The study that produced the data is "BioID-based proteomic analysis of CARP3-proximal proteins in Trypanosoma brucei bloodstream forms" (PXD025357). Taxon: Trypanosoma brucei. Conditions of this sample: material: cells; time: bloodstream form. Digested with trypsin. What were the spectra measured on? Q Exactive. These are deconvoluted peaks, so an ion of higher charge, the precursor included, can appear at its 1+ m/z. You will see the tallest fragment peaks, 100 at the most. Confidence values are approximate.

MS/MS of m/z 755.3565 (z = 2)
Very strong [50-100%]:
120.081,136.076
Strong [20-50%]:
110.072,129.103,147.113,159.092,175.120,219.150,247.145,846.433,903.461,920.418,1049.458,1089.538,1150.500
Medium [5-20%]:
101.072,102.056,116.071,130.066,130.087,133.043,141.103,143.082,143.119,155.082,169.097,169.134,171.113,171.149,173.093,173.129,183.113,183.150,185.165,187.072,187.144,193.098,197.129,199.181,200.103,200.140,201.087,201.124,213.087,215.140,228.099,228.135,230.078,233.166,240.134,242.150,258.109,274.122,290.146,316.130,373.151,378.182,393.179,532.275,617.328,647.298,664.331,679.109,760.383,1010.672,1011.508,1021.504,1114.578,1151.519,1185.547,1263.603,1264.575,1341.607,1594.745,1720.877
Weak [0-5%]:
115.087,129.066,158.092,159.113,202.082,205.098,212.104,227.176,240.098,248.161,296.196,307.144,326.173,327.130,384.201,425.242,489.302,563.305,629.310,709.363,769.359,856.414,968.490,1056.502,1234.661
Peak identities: [(147.113, "y1 +K"), (248.161, "y2 +T"), (563.305, "y5 +SEV"), (846.433, "y7 +PW"), (903.461, "y8 +G"), (1089.538, "y9 +W"), (201.087, "b2 +AE"), (258.109, "b3 +G"), (129.103, "y1-H2O"), (130.087, "y1-NH3"), (240.098, "b3-H2O"), (173.093, "a2"), (102.056, "imm. E"), (136.076, "imm. Y"), (159.092, "imm. W")]
Potential peptides:
  AEGYWGPWSEVTK, confident, 99%
Formula: C71H96N16O21; Error: +3.2 ppm; Matched intensity: 29%; Protein's organism: Trypanosoma brucei; Precursor neutral mass: 1508.698 Da; Order taken from the database: A1-E2, P7-W8, S9-V11